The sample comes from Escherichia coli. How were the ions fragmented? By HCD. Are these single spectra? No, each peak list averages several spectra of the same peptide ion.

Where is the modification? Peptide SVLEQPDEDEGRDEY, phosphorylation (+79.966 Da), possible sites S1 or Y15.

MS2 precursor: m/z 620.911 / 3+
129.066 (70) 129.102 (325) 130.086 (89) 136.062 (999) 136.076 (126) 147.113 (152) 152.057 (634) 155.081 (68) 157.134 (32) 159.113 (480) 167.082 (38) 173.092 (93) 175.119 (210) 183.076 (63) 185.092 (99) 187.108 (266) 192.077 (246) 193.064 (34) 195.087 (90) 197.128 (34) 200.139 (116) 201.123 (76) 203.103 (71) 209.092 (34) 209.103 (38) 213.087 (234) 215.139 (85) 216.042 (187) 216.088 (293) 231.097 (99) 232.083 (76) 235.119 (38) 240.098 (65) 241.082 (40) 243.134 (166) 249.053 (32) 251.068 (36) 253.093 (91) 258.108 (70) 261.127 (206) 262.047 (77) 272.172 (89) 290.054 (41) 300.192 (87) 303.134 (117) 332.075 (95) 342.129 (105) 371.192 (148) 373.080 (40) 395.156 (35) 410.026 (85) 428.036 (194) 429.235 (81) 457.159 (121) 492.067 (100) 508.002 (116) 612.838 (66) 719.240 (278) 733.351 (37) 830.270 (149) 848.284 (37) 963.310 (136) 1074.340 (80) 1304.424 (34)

Ion(s) b2 at 187.108, y5 at 719.240 and y7 at 963.310: match for Y15, no match for S1. The modification is assigned to Y15: SVLEQPDEDEGRDEY(ph).

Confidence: 0.99
Peak labels:
ion	m/z
imm Y	136.076
a2	159.113
b2	187.108
imm Y(ph)	216.042
y1	262.047
b3	300.192
internal PDE	342.129
internal LEQ	371.192
y2-H2O	373.080
b4	429.235
internal PDED	457.159
y5	719.240
y6-H2O	830.270
y6	848.284
y7	963.310
y8-H2O	1074.340
y10	1304.424